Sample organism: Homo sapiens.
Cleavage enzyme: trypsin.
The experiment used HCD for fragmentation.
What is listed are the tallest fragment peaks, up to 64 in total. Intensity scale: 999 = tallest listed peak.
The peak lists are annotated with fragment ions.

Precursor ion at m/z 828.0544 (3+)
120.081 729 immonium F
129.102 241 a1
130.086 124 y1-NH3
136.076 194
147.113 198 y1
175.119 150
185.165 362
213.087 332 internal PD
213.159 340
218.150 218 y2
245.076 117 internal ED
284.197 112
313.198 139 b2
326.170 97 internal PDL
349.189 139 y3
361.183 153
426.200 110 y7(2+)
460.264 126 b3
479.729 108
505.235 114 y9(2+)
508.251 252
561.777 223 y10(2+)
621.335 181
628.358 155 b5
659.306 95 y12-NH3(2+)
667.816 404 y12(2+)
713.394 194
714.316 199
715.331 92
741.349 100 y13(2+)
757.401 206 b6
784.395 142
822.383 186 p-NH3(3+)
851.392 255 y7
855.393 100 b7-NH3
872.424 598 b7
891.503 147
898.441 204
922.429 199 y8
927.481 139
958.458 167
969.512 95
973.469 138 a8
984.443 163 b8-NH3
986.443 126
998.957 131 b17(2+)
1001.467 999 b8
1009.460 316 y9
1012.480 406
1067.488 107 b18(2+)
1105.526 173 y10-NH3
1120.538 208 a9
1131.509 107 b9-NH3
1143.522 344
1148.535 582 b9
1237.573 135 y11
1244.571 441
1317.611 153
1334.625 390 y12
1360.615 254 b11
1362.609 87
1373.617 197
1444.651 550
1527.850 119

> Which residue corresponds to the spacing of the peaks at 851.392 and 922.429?
The spacing comes out at 71.037. That corresponds to alanine (A), residue mass 71.037.

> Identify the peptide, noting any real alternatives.
[Carbamyl]-LRFPAEDEFPDLSAHNNHMAK 99%

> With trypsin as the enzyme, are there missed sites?
1 missed, following R2.

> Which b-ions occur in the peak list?
b2, b3, b5, b6, b7, b8, b9, b11, b17 and b18.

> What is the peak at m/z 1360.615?
The signal at m/z 1360.615 corresponds to b11, namely the first 11 residues (LRFPAEDEFPD), charge 1+.